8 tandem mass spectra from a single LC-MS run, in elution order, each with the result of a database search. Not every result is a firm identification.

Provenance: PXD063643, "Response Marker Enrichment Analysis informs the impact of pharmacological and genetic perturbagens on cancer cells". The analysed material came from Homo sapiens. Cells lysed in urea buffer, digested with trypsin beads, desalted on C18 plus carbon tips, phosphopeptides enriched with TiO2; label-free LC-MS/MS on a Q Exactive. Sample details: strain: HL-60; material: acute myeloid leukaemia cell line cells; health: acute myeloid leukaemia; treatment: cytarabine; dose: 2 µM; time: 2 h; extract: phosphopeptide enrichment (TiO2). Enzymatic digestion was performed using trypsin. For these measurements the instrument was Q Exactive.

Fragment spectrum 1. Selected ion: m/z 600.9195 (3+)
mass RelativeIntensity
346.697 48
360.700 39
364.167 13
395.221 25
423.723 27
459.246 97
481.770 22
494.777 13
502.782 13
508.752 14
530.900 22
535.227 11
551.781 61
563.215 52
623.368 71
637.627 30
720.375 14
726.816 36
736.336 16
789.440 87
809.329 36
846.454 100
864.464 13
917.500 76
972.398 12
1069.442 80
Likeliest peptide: IHS(ph)GEKPYGC(cam)VEC(cam)GK
Confidence: 90%
Peak annotations: 1069.442 y9, 726.816 y13-H3PO4++, 809.329 y7, 364.167 y3, 972.398 y8, 535.227 y9++

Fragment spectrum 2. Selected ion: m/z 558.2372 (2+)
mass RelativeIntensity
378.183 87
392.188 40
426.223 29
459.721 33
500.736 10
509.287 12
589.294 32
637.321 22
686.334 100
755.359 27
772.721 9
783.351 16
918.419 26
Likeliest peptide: VYS(ph)PYNHR
Confidence: 98%
Peak annotations: 686.334 y5, 378.183 y6-H3PO4++, 459.721 y7-H3PO4++, 589.294 y4, 426.223 y3, 755.359 y6-H3PO4, 918.419 y7-H3PO4

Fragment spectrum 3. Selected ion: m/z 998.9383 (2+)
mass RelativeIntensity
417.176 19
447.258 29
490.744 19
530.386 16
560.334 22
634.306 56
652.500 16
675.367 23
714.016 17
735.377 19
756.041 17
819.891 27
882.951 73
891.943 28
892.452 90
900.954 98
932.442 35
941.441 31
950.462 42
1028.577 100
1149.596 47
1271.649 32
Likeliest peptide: YPSS(ph)ISSS(ph)PQKDLTQAK
Confidence: 40%
Other contenders: YPS(ph)SISSS(ph)PQKDLTQAK [20%]; YPSS(ph)ISS(ph)SPQKDLTQAK [5%]; YPSS(ph)IS(ph)SSPQKDLTQAK [5%]
These differ only in where the modification sits.
Peak annotations (first sequence): 1028.577 y9, 1271.649 y12-H3PO4, 447.258 y4, 819.891 y15-H3PO4++, 675.367 y6, 560.334 y5, 417.176 b4-H3PO4

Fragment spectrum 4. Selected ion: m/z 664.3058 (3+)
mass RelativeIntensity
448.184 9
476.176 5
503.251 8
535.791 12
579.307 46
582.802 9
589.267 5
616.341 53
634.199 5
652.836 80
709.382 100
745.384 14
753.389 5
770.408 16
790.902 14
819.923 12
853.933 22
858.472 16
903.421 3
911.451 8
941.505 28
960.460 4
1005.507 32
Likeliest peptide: ADS(ph)GYLFSGSRPPSQVSR
Confidence: 90%
Peak annotations: 709.382 y13++, 652.836 y12++, 579.307 y11++, 853.933 y16-H3PO4++, 770.408 y7, 790.902 y14++, 535.791 y10++, 911.451 y17-H3PO4++, 753.389 y7-NH3, 476.176 b5-H3PO4, 589.267 b6-H3PO4

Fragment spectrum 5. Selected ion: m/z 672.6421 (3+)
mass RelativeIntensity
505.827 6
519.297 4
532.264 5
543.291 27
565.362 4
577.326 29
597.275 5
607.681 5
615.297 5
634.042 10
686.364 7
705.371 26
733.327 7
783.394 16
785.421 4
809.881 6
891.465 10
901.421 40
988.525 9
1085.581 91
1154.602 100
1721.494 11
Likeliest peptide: MSMTGAGKS(ph)PPSVQSLAMR
Confidence: 55%
Other contenders: MS(ph)MTGAGKSPPSVQSLAMR [20%]; MSMT(ph)GAGKSPPSVQSLAMR [15%]
These differ only in where the modification sits.
Peak annotations (first sequence): 1154.602 y11-H3PO4, 1085.581 y10, 543.291 y10++, 705.371 y6, 891.465 y8, 988.525 y9

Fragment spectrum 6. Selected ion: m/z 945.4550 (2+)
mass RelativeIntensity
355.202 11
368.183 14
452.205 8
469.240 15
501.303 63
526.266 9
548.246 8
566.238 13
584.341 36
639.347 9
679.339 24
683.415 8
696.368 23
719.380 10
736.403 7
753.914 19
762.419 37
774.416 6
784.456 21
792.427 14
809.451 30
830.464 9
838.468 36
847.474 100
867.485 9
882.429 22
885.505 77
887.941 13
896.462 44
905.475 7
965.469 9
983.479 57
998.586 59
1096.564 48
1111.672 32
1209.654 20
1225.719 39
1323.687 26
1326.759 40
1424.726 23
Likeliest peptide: GIS(ph)QTNLITTVT(ph)PEKK
Confidence: 98%
Peak annotations: 885.505 y8-H3PO4, 501.303 y4, 998.586 y9-H3PO4, 983.479 y8, 1096.564 y9, 896.462 prec-H3PO4++, 1326.759 y12-H3PO4, 1225.719 y11-H3PO4, 584.341 y5-H3PO4, 1111.672 y10-H3PO4, 809.451 b8-H3PO4, 1323.687 y11, 1424.726 y12, 696.368 b7-H3PO4, 882.429 y7, 784.456 y7-H3PO4, 1209.654 y10, 469.240 b5-H3PO4, 965.469 y8-H2O, 683.415 y6-H3PO4

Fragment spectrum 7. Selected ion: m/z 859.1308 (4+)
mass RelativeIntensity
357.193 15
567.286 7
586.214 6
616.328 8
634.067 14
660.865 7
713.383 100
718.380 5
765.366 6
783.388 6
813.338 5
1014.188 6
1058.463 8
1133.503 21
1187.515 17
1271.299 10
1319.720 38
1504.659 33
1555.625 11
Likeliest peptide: IGFPETTEEELEEIAS(ph)ENSDC(cam)IFPSAPDVK
Confidence: 30%
Other contenders: IGFPETTEEELEEIASENS(ph)DC(cam)IFPSAPDVK [25%]
These differ only in where the modification sits.
Peak annotations (first sequence): 713.383 y7, 1504.659 b13, 1133.503 b10, 357.193 y7++, 616.328 y6, 567.286 y10++

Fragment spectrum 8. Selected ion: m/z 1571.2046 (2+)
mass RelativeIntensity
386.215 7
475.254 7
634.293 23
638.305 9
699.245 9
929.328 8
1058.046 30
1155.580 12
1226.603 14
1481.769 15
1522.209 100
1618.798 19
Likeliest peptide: (ac)-SDLEDDET(ph)PQLSAHALAALQEFYAEQK
Confidence: 65%
Other contenders: (ac)-S(ph)DLEDDETPQLSAHALAALQEFYAEQK [25%]
These differ only in where the modification sits.
Peak annotations (first sequence): 1522.209 prec-H3PO4++, 1058.046 y19++, 1618.798 y14, 1481.769 y13, 1226.603 y10, 1155.580 y9, 699.245 b6-H2O, 638.305 y5, 929.328 b8-H3PO4, 475.254 y4